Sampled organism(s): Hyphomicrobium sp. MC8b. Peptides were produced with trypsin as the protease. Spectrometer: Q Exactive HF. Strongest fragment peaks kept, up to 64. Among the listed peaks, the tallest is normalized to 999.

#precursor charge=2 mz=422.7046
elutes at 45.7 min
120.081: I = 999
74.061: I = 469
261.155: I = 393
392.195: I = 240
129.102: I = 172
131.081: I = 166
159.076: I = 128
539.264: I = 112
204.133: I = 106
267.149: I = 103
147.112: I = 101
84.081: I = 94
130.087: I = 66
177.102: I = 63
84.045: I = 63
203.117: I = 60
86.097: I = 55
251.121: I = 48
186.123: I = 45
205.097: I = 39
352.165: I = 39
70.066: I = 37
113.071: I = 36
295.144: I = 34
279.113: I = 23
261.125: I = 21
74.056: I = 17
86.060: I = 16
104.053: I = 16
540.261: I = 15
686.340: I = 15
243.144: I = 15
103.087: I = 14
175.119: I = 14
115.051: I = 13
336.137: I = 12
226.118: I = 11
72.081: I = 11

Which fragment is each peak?
147.112: y1 +K
204.133: y2 +G
261.155: y3 +G
392.195: y4 +M
539.264: y5 +F
686.340: y6 +F
159.076: b2 +TG
129.102: y1-H2O
130.087: y1-NH3
186.123: y2-H2O
243.144: y3-H2O
74.061: a1
131.081: a2
115.051: internal-GG
177.102: internal-GF-CO
205.097: internal-GF
267.149: internal-FF-CO
295.144: internal-FF
336.137: internal-FMG
352.165: internal-GFF
84.081: Imm-K-NH3
104.053: Imm-M
120.081: Imm-F

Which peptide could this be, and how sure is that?
TGFFMGGK
ID confidence: 0.99
Next best: none

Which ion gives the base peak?
Ion Imm-F is the peak at m/z 120.081: the immonium ion of phenylalanine.